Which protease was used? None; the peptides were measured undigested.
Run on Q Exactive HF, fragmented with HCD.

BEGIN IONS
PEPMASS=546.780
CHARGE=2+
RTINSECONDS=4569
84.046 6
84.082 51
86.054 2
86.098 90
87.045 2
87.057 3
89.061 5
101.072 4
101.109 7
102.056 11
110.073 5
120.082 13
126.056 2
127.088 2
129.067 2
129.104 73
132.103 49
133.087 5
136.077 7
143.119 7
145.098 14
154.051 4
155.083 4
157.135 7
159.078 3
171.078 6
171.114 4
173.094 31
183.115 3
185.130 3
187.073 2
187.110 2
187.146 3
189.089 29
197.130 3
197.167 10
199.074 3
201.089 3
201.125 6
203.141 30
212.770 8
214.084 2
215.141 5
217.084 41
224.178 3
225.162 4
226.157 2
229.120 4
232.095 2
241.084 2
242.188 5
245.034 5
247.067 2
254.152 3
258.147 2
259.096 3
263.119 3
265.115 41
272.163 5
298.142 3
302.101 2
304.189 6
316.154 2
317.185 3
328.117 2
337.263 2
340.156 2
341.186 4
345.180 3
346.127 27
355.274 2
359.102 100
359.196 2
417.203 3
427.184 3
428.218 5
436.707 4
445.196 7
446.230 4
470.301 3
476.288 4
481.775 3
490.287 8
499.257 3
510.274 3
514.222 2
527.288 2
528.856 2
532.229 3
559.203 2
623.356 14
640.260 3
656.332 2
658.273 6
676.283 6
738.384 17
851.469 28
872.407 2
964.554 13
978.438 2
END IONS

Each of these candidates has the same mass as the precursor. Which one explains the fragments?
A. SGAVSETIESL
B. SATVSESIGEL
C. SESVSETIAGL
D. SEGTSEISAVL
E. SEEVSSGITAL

E

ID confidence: firm
Annotated peaks: y1 +L (132.103), y2 +A (203.141), y3 +T (304.189), b2 +SE (217.084), b3 +E (346.127), b4 +V (445.196), b5 +S (532.229), b7 +SG (676.283), y2-H2O (185.130), b2-H2O (199.074), b3-H2O (328.117), b4-H2O (427.184), b5-H2O (514.222), b7-H2O (658.273), b9-H2O (872.407), a2 (189.089), a4 (417.203), SSG-H2O internal (214.084), SSG internal (232.095), GIT-H2O internal (254.152), SGI internal (258.147), GIT internal (272.163), EVS-H2O internal (298.142), EVS internal (316.154), SSGI internal (345.180), SGIT internal (359.196), Imm-E-H2O (84.046), Imm-L/I (86.098), Imm-E (102.056)